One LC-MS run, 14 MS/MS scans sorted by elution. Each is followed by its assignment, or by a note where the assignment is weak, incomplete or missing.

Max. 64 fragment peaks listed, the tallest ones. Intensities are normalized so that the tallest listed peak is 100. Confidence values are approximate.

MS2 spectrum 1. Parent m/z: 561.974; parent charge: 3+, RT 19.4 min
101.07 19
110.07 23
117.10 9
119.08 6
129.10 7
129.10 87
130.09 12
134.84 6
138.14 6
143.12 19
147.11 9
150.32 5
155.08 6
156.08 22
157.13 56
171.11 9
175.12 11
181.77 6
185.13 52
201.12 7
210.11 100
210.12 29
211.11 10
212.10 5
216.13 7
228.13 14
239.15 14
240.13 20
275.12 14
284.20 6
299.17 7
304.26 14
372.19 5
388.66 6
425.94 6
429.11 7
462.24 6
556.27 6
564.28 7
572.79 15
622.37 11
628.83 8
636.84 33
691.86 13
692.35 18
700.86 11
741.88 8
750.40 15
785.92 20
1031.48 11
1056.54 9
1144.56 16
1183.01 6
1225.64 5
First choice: IAVQKLENNRENQK, high, 95%
Mods: none
Calculated mass: 1682.9064 Da
Cleavages seen: 7 of 13
Order taken from the database: E7-Q13
Peak annotations:
ion	m/z
y(1)-H2O	129.10
a(2)	157.13
b(2)	185.13
y(10)++	636.84
y(13)++	785.92
imm. Q	101.07
y(11)-NH3++	692.35
y(9)	1144.56
y(9)++	572.79
y(12)++	750.40
y(11)-H2O++	691.86
y(1)-NH3	130.09
y(8)	1031.48
y(11)++	700.86
y(1)	147.11
y(12)-NH3++	741.88
y(9)-NH3++	564.28
int AVQ	299.17
b(3)	284.20
y(3)-NH3	372.19

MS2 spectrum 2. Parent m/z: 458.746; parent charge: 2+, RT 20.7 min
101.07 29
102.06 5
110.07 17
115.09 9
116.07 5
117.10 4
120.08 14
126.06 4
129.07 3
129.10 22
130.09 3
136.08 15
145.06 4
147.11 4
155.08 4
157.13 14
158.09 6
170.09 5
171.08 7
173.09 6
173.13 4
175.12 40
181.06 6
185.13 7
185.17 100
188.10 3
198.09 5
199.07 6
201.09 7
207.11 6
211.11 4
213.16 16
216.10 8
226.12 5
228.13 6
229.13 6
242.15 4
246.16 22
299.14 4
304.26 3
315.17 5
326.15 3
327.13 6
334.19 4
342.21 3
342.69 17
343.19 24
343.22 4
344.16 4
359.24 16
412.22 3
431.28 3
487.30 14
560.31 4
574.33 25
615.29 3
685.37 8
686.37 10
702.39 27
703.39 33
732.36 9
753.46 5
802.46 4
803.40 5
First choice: LAGDQLGSR, moderate, 75%
Peak annotations:
ion	m/z
y(1)	175.12
imm. Q	101.07
a(2)	157.13
y(7)	732.36
b(2)	185.13
y(1)-NH3	158.09
y(8)	803.40
b(3)	242.15
y(5)	560.31
Probably mixed in: LVQSGAIAR (2+, m/z 457.77): b(2) 213.16, y(2) 246.16, y(3) 359.24, y(5) 487.30, y(6) 574.33, y(7) 702.39

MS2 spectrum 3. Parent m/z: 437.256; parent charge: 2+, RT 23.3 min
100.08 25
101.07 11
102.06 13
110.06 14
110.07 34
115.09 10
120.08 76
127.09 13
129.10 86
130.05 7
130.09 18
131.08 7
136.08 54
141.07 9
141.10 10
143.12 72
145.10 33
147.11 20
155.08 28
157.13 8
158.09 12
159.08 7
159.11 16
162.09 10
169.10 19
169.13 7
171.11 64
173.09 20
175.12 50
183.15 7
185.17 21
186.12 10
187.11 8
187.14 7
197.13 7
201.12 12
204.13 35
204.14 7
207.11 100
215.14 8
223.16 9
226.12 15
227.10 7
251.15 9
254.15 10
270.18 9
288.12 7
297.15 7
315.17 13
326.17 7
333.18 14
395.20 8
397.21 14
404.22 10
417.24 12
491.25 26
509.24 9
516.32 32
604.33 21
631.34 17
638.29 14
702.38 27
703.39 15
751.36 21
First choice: VAVLSAEGK, very high, 99%
Mods: none
Calculated mass: 872.4967 Da
Cleavages seen: 7 of 8
Order taken from the database: V1-A2
Peak annotations:
ion	m/z
y(1)-H2O	129.10
a(2)	143.12
b(2)	171.11
y(2)	204.13
y(5)	491.25
y(6)	604.33
y(1)	147.11
y(1)-NH3	130.09
y(7)	703.39
y(3)	333.18
imm. E	102.06
y(3)-H2O	315.17
y(2)-H2O	186.12
y(4)	404.22
b(3)	270.18
y(2)-NH3	187.11
int SAE	288.12
Probably mixed in: ATADVLER (2+, m/z 437.74): b(2) 173.09, y(1) 175.12, y(3) 417.24, y(4) 516.32, y(5) 631.34, y(6) 702.38

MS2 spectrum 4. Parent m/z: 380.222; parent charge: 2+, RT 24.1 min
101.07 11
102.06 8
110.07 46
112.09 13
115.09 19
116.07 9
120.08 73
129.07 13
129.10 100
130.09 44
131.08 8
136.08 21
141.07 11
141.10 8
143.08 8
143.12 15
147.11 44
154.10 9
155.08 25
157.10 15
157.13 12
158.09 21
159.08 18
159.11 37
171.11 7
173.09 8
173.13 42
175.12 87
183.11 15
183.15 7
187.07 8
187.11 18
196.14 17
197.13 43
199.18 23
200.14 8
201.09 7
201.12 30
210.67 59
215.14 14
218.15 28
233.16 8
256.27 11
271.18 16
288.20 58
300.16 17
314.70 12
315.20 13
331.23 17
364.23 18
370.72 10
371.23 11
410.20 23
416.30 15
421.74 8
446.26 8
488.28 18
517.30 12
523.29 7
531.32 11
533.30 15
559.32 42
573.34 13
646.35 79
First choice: ISAAELR, high, 85%
Mods: none
Calculated mass: 758.4287 Da
Cleavages seen: 5 of 6
Order taken from the database: A4-E5
Peak annotations:
ion	m/z
y(1)	175.12
y(6)	646.35
y(2)	288.20
a(2)	173.13
y(5)	559.32
b(2)	201.12
y(1)-NH3	158.09
y(4)	488.28
y(2)-NH3	271.18
b(2)-H2O	183.11
imm. R-NH3	112.09
imm. E	102.06

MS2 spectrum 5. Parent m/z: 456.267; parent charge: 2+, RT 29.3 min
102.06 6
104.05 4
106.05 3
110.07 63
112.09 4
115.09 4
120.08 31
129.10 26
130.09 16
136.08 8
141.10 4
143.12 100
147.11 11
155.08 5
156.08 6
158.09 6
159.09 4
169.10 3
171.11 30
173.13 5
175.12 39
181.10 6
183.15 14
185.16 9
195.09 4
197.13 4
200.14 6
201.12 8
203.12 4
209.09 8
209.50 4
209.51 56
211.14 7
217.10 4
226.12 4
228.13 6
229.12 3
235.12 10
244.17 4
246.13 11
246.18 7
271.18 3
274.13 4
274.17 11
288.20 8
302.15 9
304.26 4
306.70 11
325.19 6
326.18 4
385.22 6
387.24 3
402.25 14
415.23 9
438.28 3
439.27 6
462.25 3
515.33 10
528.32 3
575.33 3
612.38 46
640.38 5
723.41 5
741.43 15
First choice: AVEPINLR, high, 95%
Mods: none
Calculated mass: 910.5236 Da
Cleavages seen: 6 of 7
Order taken from the database: A1-V2
Peak annotations:
ion	m/z
a(2)	143.12
y(5)	612.38
y(1)	175.12
b(2)	171.11
y(6)	741.43
y(3)	402.25
y(5)++	306.70
y(4)	515.33
y(2)	288.20
imm. E	102.06
int PIN	325.19
y(3)-NH3	385.22
y(1)-NH3	158.09
y(6)-H2O	723.41
imm. R-NH3	112.09
y(2)-NH3	271.18

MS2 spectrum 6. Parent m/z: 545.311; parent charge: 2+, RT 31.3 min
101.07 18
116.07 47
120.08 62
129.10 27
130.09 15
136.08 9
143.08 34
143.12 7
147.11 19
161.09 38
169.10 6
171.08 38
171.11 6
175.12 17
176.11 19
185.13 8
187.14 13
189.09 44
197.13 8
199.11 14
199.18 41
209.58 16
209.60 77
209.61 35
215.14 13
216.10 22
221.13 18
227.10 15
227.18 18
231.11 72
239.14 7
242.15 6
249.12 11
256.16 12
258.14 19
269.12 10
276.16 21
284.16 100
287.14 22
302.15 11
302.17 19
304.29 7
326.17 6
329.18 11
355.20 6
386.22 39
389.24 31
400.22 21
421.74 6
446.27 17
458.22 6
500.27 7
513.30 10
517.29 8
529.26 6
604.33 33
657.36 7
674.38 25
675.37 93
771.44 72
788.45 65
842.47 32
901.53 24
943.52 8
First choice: STLLASQLEK, low, 60% / TSILASQLEK, very low, 25%
Different peptides fit this precursor.
Peak annotations, taking the likeliest candidate:
ion	m/z
b(3)-H2O	284.16
y(6)	675.37
y(7)	788.45
b(2)	189.09
int LL-CO	199.18
a(2)	161.09
b(2)-H2O	171.08
y(5)	604.33
y(3)	389.24
y(1)-H2O	129.10
y(8)	901.53
int SQ	216.10
int ASQ	287.14
int LASQ	400.22
y(2)	276.16
y(2)-H2O	258.14
y(1)	147.11
b(3)	302.17
int LL	227.18
imm. Q	101.07
y(1)-NH3	130.09
int TL-CO	187.14
int TL	215.14
y(6)-H2O++	329.18
int ASQ-H2O	269.12
int TL-H2O	197.13
int LA	185.13
b(9)	943.52
y(4)	517.29
y(4)-NH3	500.27
y(6)-H2O	657.36
int SQLE	458.22
int QL	242.15

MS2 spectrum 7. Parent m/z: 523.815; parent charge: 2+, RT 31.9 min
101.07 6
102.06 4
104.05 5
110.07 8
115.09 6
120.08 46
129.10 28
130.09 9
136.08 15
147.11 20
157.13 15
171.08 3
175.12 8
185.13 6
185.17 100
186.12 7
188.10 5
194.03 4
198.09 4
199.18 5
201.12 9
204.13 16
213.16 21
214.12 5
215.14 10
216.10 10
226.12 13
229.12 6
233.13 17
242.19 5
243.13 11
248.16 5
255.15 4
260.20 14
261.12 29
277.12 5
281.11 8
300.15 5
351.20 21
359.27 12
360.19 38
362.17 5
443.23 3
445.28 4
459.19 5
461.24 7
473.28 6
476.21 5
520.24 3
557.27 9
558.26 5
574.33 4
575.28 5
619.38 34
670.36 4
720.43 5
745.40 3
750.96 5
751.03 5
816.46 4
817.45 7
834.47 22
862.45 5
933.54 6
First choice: IVNTPYVLK, very high, 99%
Mods: none
Calculated mass: 1045.6172 Da
Cleavages seen: 7 of 8
Order taken from the database: P5-Y6
Peak annotations:
ion	m/z
a(2)	185.17
int PYV	360.19
y(5)	619.38
y(1)-H2O	129.10
y(7)	834.47
b(2)	213.16
y(1)	147.11
imm. Y	136.08
y(2)	260.20
y(3)	359.27
y(1)-NH3	130.09
y(7)-NH3	817.45
int TPYV	461.24
int PYVL	473.28
y(8)	933.54
y(2)-H2O	242.19
int NTPY	476.21
int TPY	362.17
y(6)	720.43
b(6)-H2O	670.36
y(7)-H2O	816.46

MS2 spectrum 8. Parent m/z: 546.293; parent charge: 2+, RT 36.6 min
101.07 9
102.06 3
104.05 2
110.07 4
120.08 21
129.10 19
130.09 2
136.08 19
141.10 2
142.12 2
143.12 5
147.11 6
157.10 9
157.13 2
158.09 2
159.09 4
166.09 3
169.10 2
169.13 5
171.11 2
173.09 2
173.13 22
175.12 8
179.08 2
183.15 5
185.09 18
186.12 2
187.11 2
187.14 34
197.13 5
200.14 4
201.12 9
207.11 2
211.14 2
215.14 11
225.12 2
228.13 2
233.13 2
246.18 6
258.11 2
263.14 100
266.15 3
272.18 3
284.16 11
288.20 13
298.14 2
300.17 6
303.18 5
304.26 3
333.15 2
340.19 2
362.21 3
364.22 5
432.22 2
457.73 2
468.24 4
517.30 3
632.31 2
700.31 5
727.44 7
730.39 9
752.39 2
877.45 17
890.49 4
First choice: TIFGQLEQR, low, 60%
Peak annotations:
ion	m/z
a(2)	187.14
imm. F	120.08
y(7)	877.45
b(2)	215.14
imm. Q	101.07
y(6)	730.39
y(1)	175.12
b(2)-H2O	197.13
y(2)	303.18
b(3)	362.21
imm. E	102.06
y(1)-NH3	158.09
int FGQ	333.15
y(3)	432.22

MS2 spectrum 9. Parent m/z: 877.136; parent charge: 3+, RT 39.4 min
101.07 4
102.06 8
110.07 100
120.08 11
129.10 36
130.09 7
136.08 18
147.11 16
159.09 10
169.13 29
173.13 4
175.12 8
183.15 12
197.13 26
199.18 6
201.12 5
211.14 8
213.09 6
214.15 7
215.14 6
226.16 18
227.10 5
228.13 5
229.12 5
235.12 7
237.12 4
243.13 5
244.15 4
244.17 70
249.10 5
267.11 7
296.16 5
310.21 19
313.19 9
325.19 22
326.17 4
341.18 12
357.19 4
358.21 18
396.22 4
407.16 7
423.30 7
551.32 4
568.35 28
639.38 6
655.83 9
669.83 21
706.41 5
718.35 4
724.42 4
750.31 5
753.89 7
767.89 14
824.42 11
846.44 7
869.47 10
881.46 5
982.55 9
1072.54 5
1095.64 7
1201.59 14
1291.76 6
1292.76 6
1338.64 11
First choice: QQEVPVQC[Carbamidomethyl]AVAGAPISAPILNLEPK, low, 50%
Peak annotations:
ion	m/z
y(2)	244.17
y(1)-H2O	129.10
y(2)-H2O	226.16
y(1)	147.11
b(13)	1338.64
imm. E	102.06
y(1)-NH3	130.09
y(12) isotope	1292.76
y(12)	1291.76
a(1)	101.07

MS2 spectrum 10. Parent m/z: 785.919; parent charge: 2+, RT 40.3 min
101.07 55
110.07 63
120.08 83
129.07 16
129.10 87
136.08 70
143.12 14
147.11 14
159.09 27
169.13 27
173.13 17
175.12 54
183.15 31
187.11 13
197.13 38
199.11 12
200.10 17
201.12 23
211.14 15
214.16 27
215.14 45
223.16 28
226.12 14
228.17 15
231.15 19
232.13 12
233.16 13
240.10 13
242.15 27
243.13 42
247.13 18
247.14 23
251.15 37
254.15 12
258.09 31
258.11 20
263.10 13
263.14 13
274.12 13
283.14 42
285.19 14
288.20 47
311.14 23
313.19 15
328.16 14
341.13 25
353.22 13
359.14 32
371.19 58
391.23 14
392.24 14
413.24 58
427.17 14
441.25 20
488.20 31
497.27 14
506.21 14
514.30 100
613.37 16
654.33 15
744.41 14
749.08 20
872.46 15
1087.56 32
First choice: LEQISQQMVPELR, very high, 98%
Mods: none
Calculated mass: 1569.8185 Da
Cleavages seen: 9 of 12
Order taken from the database: L1-E2, S5-Q6, P10-E11
Peak annotations:
ion	m/z
y(4)	514.30
b(3)	371.19
imm. Q	101.07
y(1)	175.12
y(2)	288.20
a(2)	215.14
b(2)	243.13
y(9)	1087.56
y(5)	613.37
y(7)	872.46
y(4)-NH3	497.27
y(6)	744.41

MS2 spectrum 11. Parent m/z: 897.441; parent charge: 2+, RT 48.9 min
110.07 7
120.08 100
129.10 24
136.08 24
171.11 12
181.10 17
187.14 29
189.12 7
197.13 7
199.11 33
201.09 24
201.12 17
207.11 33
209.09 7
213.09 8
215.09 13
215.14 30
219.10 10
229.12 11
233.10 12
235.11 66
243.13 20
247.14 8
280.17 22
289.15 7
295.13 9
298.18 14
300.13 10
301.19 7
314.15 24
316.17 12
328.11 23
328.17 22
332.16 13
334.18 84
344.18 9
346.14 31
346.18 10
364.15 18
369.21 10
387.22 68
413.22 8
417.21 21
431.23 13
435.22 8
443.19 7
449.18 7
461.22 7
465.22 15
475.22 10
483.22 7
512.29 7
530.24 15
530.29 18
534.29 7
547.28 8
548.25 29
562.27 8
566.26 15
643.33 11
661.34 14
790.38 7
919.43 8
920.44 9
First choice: unassigned

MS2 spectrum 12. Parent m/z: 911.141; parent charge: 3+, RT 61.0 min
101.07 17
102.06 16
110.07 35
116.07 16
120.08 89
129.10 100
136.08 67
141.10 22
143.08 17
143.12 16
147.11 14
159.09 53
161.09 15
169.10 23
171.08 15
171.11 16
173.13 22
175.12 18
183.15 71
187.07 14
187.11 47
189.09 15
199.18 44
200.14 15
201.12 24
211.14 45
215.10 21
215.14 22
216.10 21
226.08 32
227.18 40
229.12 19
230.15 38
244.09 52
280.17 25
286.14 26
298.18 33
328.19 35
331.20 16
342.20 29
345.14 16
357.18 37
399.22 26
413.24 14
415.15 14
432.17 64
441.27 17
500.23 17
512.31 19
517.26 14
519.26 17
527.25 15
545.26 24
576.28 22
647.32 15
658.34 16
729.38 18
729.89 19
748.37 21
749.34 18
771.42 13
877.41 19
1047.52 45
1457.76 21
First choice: unassigned

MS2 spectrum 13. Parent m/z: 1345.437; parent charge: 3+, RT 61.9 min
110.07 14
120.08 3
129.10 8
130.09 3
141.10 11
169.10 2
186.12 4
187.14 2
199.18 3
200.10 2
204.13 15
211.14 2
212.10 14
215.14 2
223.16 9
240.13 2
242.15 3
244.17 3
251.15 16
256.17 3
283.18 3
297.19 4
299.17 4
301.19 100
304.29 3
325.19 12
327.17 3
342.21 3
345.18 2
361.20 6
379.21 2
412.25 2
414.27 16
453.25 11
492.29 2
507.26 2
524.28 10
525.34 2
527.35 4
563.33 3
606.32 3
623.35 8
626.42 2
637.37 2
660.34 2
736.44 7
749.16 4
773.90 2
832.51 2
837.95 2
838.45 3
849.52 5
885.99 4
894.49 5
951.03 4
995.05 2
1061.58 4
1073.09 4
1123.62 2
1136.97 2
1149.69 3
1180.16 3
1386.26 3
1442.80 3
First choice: no confident match

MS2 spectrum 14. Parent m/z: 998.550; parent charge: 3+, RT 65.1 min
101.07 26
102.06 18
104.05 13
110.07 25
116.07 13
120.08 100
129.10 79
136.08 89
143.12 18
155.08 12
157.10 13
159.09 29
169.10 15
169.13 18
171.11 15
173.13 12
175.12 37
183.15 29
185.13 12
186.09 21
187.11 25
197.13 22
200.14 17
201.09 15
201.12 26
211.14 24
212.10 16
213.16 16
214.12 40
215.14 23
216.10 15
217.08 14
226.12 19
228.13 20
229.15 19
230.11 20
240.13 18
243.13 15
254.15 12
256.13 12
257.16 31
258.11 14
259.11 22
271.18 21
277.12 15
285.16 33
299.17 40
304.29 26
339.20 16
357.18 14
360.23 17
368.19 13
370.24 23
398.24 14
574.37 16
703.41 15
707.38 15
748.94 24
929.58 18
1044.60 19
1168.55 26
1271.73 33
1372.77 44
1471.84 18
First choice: VGGALTSSVTQTGSYLVTGGLDLLETLGKR, high, 90%
Mods: none
Calculated mass: 2992.6081 Da
Cleavages seen: 13 of 29
Order taken from the database: V1-G2, T6-L16, G19-L21, T26-L27, G28-K29
Peak annotations:
ion	m/z
imm. Y	136.08
a(2)	129.10
y(13)	1372.77
int GGAL	299.17
b(3)	214.12
y(1)	175.12
b(4)	285.16
y(12)	1271.73
a(4)	257.16
imm. Q	101.07
a(5)	370.24
int GGA	186.09
int GGL	228.13
y(9)	1044.60
imm. E	102.06
y(14)	1471.84
y(8)	929.58
y(3)	360.23
y(5)	574.37
int TGG	216.10
y(6)	703.41
b(5)	398.24
b(2)	157.10

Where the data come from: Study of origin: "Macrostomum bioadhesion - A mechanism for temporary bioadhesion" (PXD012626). The sample is from Macrostomum lignano. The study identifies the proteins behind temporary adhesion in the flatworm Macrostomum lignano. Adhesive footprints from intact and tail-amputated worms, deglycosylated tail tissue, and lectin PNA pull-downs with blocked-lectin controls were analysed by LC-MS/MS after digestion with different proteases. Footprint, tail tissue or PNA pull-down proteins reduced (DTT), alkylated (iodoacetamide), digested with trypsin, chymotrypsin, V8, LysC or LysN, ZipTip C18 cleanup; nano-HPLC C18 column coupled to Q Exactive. Recorded for this sample: strain: DV1. Proteolytic enzyme: trypsin. The instrument in this experiment was Q Exactive; ions were fragmented by HCD.